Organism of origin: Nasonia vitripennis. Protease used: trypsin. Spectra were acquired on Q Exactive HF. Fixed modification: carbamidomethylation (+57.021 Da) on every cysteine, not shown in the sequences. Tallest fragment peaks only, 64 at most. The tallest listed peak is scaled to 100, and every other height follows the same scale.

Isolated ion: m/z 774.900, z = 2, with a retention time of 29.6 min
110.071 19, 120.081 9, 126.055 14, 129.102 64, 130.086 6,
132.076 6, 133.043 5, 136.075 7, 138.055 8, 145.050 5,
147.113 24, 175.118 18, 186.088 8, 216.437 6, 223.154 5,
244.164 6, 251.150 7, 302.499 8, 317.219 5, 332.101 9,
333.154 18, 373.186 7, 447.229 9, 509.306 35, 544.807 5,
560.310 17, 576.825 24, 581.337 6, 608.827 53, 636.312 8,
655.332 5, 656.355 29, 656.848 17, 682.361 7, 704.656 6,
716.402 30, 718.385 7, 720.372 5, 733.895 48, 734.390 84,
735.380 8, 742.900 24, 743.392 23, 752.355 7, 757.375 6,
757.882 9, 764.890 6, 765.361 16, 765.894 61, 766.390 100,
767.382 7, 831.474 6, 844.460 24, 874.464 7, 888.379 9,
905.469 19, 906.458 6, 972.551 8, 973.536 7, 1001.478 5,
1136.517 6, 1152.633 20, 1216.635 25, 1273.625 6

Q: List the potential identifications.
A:
1. QGFPM[+15.9949]KQGVLTNGR | firm, 99%

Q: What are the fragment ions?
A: y1 = 175.118, y4 = 447.229, y5 = 560.310, y7 = 716.402, y8 = 844.460, y9 = 972.551, y11 = 1216.635, y11^2+ = 608.827, y12^2+ = 682.361, b2 = 186.088, b3 = 333.154, y11-CH4SO^2+ = 576.825, precursor-CH4SO^2+ = 742.900, precursor-H2O^2+ = 765.894, precursor-NH3^2+ = 766.390, int. PM[+15.9949]K = 373.186, immonium F = 120.081

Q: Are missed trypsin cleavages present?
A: No cut occurred after K6, so the count is 1.